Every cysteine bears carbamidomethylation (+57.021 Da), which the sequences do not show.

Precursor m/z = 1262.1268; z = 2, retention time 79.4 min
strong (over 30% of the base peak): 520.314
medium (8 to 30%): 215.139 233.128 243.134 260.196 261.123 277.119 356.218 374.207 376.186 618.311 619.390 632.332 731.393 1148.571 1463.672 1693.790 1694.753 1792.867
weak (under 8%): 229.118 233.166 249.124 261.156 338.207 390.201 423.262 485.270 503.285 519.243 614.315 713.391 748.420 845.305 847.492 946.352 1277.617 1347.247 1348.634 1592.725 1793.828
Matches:
#1 ELIFEVVTEDAEGEDVEVPYIK - firm, 99%
PTMs: none
Calculated mass: 2522.2316 Da
Precursor mass error: +3.0 ppm
Explained intensity: 86%
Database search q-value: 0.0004
Protein: Ubiquitin-activating enzyme E1 1 (SMACR_01774, A0A8S9A3E3)
Location: 1010-1031
Organism: Sordaria macrospora
Stretches of unproven order: E1-L2, D10-A11, G13-D15, I21-K22
Peak labels: 260.196: y2+, 423.262: y3+, 520.314: y4+, 619.390: y5+, 748.420: y6+, 847.492: y7+, 1148.571: y10+, 1277.617: y11+, 1463.672: y13+, 1592.725: y14+, 1693.790: y15+, 1792.867: y16+, 243.134: b2+, 356.218: b3+, 503.285: b4+, 632.332: b5+, 731.393: b6+, 338.207: b3-H2O+, 485.270: b4-H2O+, 614.315: b5-H2O+, 713.391: b6-H2O+, 215.139: a2+, 229.118: EV internal, 233.128: PY-CO internal, 249.124: FE-CO internal, 261.123: PY internal, 277.119: FE internal, 374.207: PYI internal, 376.186: FEV internal, 390.201: IFE internal

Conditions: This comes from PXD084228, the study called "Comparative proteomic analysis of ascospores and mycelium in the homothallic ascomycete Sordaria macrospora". Species of origin: Sordaria macrospora. The sample: genotype: wild type; medium: SWG medium. Proteins were digested with trypsin. Instrument and fragmentation method: Q Exactive HF, HCD.